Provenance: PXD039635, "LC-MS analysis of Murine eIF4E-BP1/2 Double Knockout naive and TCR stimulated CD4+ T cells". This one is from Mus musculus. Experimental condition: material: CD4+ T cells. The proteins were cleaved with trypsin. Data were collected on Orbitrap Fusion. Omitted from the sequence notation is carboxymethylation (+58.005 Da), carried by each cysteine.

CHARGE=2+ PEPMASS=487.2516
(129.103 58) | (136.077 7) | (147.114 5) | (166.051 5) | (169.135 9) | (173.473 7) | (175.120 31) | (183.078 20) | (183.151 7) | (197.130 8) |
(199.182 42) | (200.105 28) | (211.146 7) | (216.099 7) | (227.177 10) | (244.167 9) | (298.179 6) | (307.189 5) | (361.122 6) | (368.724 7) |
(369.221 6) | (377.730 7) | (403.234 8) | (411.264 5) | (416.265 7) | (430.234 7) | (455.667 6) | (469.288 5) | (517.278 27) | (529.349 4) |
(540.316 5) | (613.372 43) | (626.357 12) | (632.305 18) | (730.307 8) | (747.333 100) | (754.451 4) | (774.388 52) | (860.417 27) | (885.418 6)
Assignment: IIAEADGER, 55%; other, 45%
Precursor neutral mass: 972.489 Da
Annotation: 175.120 [y1], 199.182 [a2], 227.177 [b2], 730.307 [y7-NH3], 747.333 [y7], 860.417 [y8]